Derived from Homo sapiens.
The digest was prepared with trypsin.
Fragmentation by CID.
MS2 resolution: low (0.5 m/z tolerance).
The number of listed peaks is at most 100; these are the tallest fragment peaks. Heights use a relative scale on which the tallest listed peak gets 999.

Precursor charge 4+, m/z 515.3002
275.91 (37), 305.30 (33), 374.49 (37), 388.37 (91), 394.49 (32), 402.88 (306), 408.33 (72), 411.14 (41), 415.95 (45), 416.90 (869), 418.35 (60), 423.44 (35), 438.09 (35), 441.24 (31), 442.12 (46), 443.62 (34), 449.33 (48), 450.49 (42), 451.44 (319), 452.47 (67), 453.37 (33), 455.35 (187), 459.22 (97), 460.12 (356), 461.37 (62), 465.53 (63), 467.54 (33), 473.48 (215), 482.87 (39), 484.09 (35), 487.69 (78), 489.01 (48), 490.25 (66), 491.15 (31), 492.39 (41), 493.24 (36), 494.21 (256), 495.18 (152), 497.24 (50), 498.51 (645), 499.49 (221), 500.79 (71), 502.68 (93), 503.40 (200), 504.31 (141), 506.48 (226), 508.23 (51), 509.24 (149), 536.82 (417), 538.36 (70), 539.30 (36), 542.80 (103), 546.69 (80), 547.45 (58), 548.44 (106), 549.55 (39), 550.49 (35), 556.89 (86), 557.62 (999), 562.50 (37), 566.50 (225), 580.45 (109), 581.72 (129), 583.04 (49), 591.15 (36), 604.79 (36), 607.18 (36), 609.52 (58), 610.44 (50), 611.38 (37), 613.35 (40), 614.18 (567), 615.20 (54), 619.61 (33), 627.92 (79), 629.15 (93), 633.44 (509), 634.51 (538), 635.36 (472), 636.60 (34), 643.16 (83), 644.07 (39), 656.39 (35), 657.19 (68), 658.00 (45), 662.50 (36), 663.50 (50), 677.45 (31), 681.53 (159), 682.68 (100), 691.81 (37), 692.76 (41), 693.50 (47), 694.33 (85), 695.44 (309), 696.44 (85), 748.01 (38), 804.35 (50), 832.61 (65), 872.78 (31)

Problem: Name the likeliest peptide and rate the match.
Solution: [TMTpro]-FNEHIK[TMTpro]DDK[TMTpro]
Estimated confidence: 0.99

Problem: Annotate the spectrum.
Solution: y4++ at 557.62, b4++ at 416.90, y7+++ or b7+++ at 498.51, y5++ at 614.18, b6+++ at 460.12, y1 at 451.44, b3 at 695.44, y2 or b2 at 566.50, b5++ at 473.48, y3 at 681.53, b3 iso1 at 696.44, b4 at 832.61, y3-H2O at 663.50

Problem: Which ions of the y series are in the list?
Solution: y1, y3, y4 and y5.

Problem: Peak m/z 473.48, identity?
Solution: The peak at m/z 473.48 is b5++: the first 5 residues (FNEHI), charge 2+.

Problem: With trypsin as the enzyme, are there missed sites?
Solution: 1 missed: after K6.